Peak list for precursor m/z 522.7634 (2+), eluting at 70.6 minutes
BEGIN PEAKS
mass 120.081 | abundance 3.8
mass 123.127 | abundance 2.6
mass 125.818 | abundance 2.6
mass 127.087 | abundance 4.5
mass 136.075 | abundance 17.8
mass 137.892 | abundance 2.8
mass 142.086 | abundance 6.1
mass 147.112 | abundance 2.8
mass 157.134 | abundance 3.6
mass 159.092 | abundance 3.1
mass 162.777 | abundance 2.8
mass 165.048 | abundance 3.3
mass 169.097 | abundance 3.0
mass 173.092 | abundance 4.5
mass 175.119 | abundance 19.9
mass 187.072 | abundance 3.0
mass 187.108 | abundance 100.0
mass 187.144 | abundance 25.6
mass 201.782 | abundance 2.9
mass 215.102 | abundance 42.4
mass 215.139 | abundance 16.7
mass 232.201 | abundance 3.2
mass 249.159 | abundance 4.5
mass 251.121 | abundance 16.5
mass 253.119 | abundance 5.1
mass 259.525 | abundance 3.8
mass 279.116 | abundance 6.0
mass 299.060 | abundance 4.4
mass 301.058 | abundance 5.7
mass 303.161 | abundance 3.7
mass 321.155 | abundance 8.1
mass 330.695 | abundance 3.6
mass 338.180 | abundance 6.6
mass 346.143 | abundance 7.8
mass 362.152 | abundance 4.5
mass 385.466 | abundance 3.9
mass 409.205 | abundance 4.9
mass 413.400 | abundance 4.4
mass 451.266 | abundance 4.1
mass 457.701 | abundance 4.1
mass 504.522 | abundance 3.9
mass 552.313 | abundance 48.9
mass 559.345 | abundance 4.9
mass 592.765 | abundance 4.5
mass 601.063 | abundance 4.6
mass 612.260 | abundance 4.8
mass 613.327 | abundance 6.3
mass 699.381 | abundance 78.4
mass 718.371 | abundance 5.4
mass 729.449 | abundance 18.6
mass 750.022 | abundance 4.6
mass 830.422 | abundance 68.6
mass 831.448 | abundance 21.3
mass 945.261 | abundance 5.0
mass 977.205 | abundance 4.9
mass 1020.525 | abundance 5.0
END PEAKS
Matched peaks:
y(1) +R 175.119
y(2) +Y 338.180
y(3) +I 451.266
y(4) +T 552.313
y(5) +F 699.381
y(6) +M 830.422
b(2) +DV 215.102
b(3) +M 346.143
y(2)-NH3 321.155
a(2) 187.108
internal TI-CO 187.144
internal TI 215.139
internal MF-CO 251.121
internal MF 279.116
Imm-F 120.081
Imm-Y 136.075
Interpretation: DVMFTIYR (high)
Molecular formula: C48H73N11O13S
Calculated monoisotopic mass: 1043.5110 Da
Precursor error: +1.2 ppm
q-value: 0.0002
Protein match: phosphoribulokinase (THSYN_02700, A0A2K8U3I8)
Residues: 178-185
Measured neutral mass: 1043.512 Da

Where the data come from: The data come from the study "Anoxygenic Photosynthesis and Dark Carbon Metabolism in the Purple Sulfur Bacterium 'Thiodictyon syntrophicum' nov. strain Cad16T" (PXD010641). Source species: Candidatus Thiodictyon syntrophicum str. Cad16. Cell pellets lysed in sodium deoxycholate, sonicated, digested with iST kit; nanoLC C18 column, Q Exactive DDA, label-free quantification with MaxQuant. Recorded for this sample: strain: Cad16T; genome: GCA_002813775.1; material: cells from in situ dialysis bag culture; medium: autotrophic Pfennig's medium II; setting: Lake Cadagno chemocline, in situ. Protease: trypsin. Precursors were fragmented using HCD; instrument: Q Exactive.